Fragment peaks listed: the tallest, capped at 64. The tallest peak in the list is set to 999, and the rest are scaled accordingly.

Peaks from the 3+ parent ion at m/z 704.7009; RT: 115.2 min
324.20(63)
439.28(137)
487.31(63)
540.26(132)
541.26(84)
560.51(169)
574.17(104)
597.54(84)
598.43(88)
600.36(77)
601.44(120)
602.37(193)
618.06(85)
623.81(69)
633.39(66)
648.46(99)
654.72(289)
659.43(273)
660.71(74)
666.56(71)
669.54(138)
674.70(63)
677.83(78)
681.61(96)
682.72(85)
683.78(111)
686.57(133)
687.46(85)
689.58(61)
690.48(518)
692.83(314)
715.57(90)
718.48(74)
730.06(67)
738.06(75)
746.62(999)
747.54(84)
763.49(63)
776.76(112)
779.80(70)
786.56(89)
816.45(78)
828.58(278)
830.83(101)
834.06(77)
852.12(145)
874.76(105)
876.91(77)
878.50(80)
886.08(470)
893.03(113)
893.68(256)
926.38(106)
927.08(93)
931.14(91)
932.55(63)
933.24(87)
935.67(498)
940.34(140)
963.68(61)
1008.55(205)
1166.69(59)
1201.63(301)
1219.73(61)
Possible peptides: {"ELVDYLADK(+57.02)DFSVNVISK": 0.75, "ELVDYLAD(+57.02)KDFSVNVISK": 0.10}
The site of the modification is ambiguous.
Protein match: Glucose-6-phosphate isomerase (pgi, A6QFH3); Location: 122-139; Taxon: Staphylococcus aureus
Explained peaks for the leading candidate: b3-18 at 324.20; b4-18 at 439.28; y5 at 560.51; y10(2+) at 597.54; b10-18(2+) at 601.44; b5-18 at 602.37; y6 at 659.43; y12-18(2+) at 681.61; b11(2+) at 683.78; y12(2+) at 690.48; b6-18 at 715.57; b12-18(2+) at 718.48; y13-18(2+) at 738.06; y7 at 746.62; y7 M+1 at 747.54; b7-18 at 786.56; y14(2+) at 828.58; b14(2+) at 834.06; b15-18(2+) at 874.76; y15(2+) at 886.08; y8 at 893.68; b16-18(2+) at 931.14; y16(2+) at 935.67; b16(2+) at 940.34; y9 at 1008.55; b10-18 at 1201.63; b10 at 1219.73

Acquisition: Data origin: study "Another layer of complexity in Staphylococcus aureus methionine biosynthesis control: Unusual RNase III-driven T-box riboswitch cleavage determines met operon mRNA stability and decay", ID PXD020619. Species: Staphylococcus aureus subsp. aureus str. Newman. Recorded for this sample: strain: Newman; material: cells; medium: chemically defined medium without methionine; treatment: methionine addition after methionine deprivation; dose: 10 mM methionine; time: 240 min after methionine addition; method: Orbitrap Elite, label-free. Protein digestion was performed with trypsin. MS2 fragmentation method: CID. Fragment m/z values are accurate only to about 0.5.